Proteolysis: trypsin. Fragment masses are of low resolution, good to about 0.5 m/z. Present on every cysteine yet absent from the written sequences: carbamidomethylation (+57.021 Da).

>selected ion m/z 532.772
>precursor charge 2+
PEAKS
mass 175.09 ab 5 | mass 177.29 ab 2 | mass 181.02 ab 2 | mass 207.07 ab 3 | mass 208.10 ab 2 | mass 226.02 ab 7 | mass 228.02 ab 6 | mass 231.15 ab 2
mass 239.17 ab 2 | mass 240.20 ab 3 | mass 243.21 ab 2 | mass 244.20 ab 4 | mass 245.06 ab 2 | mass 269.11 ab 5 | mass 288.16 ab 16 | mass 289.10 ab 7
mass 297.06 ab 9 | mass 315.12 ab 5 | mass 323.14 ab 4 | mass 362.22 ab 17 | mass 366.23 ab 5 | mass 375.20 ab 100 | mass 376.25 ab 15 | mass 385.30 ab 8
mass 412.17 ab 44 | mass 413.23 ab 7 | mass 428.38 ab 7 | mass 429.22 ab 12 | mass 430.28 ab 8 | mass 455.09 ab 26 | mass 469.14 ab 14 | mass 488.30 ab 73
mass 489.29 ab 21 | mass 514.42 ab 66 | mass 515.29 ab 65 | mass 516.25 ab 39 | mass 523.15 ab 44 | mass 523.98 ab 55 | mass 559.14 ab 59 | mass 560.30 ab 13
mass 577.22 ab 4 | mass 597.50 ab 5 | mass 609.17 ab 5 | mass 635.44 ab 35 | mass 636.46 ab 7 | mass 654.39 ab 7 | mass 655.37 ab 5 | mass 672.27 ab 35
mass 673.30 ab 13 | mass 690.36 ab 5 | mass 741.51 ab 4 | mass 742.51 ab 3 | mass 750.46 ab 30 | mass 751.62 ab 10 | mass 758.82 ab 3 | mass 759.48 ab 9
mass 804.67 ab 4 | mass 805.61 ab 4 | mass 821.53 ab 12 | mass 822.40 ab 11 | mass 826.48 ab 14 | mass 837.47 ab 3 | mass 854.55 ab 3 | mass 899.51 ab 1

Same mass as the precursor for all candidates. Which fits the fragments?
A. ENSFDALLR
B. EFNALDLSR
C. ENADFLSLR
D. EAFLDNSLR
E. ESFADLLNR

Option C, ENADFLSLR. b and y ions matched: 4 for A, 3 for B, 13 for C, 6 for D and 3 for E.

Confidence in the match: very high, 99%
Peaks accounted for: y1+ (175.09); y2+ (288.16); y3+ (375.20); y4+ (488.30); y5+ (635.44); y6+ (750.46); y7+ (821.53); b2+ (244.20); b3+ (315.12); b5+ (577.22); b6+ (690.36); b2-H2O+ (226.02); b3-H2O+ (297.06); b4-H2O+ (412.17); b5-H2O+ (559.14); b6-H2O+ (672.27); p-H2O++ (523.98); y3+ iso1 (376.25); y4+ iso1 (489.29); b5-H2O+ iso1 (560.30); y5+ iso1 (636.46); y6+ iso1 (751.62)